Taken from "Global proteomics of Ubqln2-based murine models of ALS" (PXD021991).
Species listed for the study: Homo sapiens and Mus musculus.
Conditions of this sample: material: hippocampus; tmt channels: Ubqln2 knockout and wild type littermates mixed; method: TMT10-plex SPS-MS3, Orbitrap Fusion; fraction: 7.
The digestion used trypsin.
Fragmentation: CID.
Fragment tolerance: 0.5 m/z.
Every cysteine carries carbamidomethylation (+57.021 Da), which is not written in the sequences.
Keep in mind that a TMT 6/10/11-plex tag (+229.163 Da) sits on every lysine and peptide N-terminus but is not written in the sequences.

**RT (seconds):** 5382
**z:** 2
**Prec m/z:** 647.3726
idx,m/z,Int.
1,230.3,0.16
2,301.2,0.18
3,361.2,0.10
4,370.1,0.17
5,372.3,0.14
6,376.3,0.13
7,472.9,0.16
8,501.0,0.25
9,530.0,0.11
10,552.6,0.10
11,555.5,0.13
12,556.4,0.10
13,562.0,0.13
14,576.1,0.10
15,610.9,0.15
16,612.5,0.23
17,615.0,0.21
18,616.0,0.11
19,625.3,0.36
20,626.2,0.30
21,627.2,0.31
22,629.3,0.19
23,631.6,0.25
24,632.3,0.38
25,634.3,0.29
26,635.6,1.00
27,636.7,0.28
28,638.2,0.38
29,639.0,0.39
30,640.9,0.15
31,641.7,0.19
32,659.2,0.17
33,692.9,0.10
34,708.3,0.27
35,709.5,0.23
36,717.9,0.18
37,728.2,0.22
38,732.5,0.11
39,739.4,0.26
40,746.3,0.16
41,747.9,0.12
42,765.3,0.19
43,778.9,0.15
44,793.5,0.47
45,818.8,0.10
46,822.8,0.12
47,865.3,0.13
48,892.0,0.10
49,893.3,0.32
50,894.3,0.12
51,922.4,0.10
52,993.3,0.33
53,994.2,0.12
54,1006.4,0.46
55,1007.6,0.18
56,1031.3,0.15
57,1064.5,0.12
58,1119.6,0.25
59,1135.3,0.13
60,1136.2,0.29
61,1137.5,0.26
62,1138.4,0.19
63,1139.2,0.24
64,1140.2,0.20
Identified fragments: 301.2 -> b1 | 372.3 -> b2 | 501.0 -> b3 | 635.6 -> y5 | 636.7 -> y5 M+1 | 638.2 -> parent-H2O++ | 659.2 -> b5 | 728.2 -> b6-H2O | 746.3 -> b6 | 793.5 -> y7 | 893.3 -> b7 | 894.3 -> b7 M+1 | 922.4 -> y8 | 993.3 -> y9 | 994.2 -> y9 M+1 | 1006.4 -> b8 | 1007.6 -> b8 M+1 | 1119.6 -> b9
Putative peptide: AAEGTSFLLR
Reliability: 99%
Elemental formula: C55[13C]4H97N14[15N]O17
Calculated mass: 1292.7291 Da
Mass error: +1.2 ppm
Explained intensity: 38%
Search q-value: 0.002
Stretches of unproven order: G4-T5